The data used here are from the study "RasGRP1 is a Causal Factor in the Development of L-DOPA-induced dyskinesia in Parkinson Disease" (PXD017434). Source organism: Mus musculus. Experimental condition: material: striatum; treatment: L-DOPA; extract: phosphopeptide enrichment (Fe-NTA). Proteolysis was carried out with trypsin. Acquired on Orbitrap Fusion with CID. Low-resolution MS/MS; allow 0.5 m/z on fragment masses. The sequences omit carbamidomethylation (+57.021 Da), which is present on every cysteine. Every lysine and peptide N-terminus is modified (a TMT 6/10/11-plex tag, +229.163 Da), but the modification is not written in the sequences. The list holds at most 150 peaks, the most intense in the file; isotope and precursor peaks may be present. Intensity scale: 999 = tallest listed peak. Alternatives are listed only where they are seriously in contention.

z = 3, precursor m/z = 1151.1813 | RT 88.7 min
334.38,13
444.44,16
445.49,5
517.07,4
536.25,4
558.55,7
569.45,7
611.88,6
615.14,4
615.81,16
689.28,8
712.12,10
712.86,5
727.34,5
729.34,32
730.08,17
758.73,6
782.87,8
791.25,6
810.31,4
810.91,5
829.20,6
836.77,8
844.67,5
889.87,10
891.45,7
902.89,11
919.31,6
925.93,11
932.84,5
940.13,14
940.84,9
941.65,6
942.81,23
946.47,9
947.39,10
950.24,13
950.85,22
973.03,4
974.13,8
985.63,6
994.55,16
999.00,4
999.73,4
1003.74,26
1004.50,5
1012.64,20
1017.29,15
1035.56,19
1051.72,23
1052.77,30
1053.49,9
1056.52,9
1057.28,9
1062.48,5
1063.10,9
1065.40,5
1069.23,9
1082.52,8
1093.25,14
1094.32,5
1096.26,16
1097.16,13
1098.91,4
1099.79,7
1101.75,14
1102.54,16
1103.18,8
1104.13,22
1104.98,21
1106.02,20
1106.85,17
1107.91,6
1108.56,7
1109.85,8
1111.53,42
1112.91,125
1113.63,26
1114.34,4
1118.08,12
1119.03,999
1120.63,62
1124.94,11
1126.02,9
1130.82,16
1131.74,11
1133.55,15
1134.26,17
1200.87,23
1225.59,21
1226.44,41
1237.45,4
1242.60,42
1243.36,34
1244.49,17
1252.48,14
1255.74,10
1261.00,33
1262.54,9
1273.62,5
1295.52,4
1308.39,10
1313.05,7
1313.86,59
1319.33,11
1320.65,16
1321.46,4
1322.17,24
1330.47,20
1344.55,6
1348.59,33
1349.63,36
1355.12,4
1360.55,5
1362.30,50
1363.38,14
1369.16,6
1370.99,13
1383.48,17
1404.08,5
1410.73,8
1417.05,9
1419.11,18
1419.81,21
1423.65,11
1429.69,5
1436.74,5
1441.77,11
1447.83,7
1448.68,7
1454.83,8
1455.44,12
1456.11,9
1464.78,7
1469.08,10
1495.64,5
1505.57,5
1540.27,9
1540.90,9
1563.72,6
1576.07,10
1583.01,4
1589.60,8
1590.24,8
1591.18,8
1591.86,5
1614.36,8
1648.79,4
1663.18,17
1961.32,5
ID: VDNSSLTGESEPQTRS[Phospho]PDCTHDNPLETR, probability 60%; VDNSS[Phospho]LTGESEPQTRSPDCTHDNPLETR, probability 5%; VDNSSLTGESEPQT[Phospho]RSPDCTHDNPLETR, probability 5%; VDNS[Phospho]SLTGESEPQTRSPDCTHDNPLETR, probability 5%; anything else, probability 25%
Source protein: Sodium/potassium-transporting ATPase subunit alpha-3 (Atp1a3, Q6PIC6); Location: 203-230; Taxon: Mus musculus; Precursor neutral mass: 3450.522 Da
What each peak is (best match): 1362.30 = b(22)²⁺ | 1111.53 = y(19)-H3PO4²⁺ | 1242.60 = y(10) | 1348.59 = b(11) | 729.34 = y(6) | 1052.77 = y(17)²⁺ | 950.85 = b(16)-H3PO4²⁺